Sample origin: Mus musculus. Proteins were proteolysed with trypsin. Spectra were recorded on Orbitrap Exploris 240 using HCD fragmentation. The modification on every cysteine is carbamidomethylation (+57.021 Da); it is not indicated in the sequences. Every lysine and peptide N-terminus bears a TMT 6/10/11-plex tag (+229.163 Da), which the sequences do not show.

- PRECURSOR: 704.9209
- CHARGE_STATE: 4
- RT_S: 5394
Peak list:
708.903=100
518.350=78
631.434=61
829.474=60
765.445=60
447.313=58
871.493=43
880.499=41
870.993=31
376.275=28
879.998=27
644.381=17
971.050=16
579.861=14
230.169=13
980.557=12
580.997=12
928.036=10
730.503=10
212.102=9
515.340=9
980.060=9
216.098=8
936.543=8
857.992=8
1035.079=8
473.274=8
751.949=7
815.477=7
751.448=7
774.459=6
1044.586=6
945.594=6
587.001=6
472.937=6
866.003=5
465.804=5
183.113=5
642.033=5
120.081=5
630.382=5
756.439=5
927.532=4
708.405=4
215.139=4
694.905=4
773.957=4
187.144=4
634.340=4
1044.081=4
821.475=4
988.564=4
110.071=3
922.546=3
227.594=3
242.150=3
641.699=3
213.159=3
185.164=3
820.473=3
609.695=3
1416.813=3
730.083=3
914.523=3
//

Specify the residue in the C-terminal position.
K, lysine.

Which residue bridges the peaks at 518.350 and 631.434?
A difference of 113.084 is observed; it matches leucine or isoleucine (L/I), residue mass 113.084.

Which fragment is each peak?
708.903 b8^2+, 518.350 y3, 631.434 y4, 829.474 b10^2+, 765.445 b9^2+, 447.313 y2, 871.493 b11-17^2+, 880.499 b11^2+ isotope, 870.993 b11-18^2+, 376.275 y1, 879.998 b11^2+, 644.381 b7^2+, 971.050 b13-18^2+, 579.861 b6^2+, 230.169 tag ion, 980.557 b13^2+ isotope, 928.036 b12-17^2+, 730.503 y5, 515.340 b5^2+, 980.060 b13^2+, 216.098 SQ internal, 936.543 b12^2+, 1035.079 b14-18^2+, 1044.586 b14^2+ isotope, 945.594 y7, 465.804 b4^2+, 756.439 b9-18^2+, 927.532 b12-18^2+, 215.139 LT internal, 187.144 LT-28 internal, 1044.081 b14^2+, 242.150 IQ internal, 213.159 VL internal, 185.164 VL-28 internal, 820.473 b10-18^2+

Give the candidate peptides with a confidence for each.
ELTKVEEEIQTLSQVLAAK - firm

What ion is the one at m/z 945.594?
m/z 945.594 = y7; the last 7 residues (SQVLAAK), charge 1+.

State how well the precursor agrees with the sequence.
m/z (calc) = 704.9202; error = +1.1 ppm.

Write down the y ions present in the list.
y1, y2, y3, y4, y5 and y7.

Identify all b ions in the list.
b4, b5, b6, b7, b8, b9, b10, b11, b12, b13 and b14.